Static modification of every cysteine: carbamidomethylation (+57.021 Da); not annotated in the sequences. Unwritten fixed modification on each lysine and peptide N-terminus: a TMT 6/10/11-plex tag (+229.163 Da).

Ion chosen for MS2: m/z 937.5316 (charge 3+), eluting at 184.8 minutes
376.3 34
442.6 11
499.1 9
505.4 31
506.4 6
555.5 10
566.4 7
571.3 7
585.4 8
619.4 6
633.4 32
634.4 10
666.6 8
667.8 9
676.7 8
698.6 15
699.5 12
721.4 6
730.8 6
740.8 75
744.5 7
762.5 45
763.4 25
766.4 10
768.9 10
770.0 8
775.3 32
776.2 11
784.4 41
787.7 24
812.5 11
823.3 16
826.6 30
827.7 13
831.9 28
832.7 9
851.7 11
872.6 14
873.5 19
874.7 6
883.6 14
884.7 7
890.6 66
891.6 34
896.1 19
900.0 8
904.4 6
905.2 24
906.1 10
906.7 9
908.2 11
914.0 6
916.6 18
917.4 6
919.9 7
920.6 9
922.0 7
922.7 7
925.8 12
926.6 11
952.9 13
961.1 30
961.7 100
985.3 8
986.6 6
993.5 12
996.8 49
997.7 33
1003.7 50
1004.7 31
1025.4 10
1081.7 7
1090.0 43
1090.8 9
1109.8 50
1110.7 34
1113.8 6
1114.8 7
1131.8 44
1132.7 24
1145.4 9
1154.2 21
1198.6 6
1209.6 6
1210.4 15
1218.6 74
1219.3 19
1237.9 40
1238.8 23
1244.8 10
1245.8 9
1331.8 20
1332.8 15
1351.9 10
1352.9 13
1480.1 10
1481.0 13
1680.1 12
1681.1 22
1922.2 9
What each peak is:
y1: 376.3
y2: 505.4
y3: 633.4
y4: 762.5
y5: 890.6
y6: 1003.7
y7: 1131.8
y7++: 566.4
y8: 1244.8
y9: 1331.8
y9++: 666.6
y10++: 730.8
y11++: 787.7
y12++: 851.7
y13++: 908.2
y15++: 993.5
b3: 585.4
b4: 698.6
b5: 826.6
b6: 883.6
b7: 996.8
b8: 1109.8
b9: 1237.9
b9++: 619.4
b10: 1351.9
b10++: 676.7
b11: 1480.1
b11++: 740.8
b12++: 784.4
b13: 1680.1
b15++: 961.1
b16++: 1025.4
b17++: 1090.0
b19++: 1218.6
y4-H2O: 744.5
y5-H2O: 872.6
y5-NH3: 873.5
y6-NH3: 986.6
y7-NH3: 1114.8
y10-H2O++: 721.4
b12-H2O++: 775.3
y2 isotope: 506.4
y3 isotope: 634.4
y4 isotope: 763.4
b5 isotope: 827.7
y5-NH3 isotope: 874.7
b6 isotope: 884.7
y5 isotope: 891.6
b7 isotope: 997.7
y6 isotope: 1004.7
b8 isotope: 1110.7
y7 isotope: 1132.7
b9 isotope: 1238.8
y8 isotope: 1245.8
y9 isotope: 1332.8
Hits:
- VQQLQGLLQNQSLQLQEQEK - almost certain
Modified residues: only the fixed ones
Formula: C116[13C]8H210N32[15N]2O39
Calculated mass: 2809.5704 Da
Precursor mass error: +0.9 ppm
Matched intensity: 68%
Cleavages seen: 17 of 19
Taxon: Homo sapiens

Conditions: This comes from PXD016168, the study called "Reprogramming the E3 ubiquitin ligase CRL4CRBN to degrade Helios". Organism of origin: Homo sapiens. Protease used: trypsin. Mass spectrometer Orbitrap Fusion Lumos, fragmentation CID. Fragment tolerance: 0.5 m/z.